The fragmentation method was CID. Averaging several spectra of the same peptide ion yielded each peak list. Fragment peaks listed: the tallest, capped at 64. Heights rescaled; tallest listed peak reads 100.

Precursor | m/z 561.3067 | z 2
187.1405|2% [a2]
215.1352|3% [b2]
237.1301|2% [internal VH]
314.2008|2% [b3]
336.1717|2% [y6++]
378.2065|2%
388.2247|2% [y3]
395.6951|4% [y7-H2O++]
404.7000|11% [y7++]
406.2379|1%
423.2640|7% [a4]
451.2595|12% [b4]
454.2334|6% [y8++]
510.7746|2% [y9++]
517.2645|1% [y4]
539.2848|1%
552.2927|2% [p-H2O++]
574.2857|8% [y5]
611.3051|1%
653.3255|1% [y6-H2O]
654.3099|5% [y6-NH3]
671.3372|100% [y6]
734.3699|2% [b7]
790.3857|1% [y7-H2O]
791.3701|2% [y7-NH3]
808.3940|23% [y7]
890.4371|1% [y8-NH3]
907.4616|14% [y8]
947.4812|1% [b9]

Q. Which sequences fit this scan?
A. TIVHPGEVNR
Certainty: 99%

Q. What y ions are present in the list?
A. y3, y4, y5, y6, y7, y8 and y9.

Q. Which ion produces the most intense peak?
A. For m/z 671.3372, the assignment is y6: the last 6 residues (PGEVNR), charge 1+.

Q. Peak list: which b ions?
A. b2, b3, b4, b7 and b9.

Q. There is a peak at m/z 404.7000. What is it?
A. m/z 404.7000 is due to y7++, that is, the last 7 residues (HPGEVNR), charge 2+.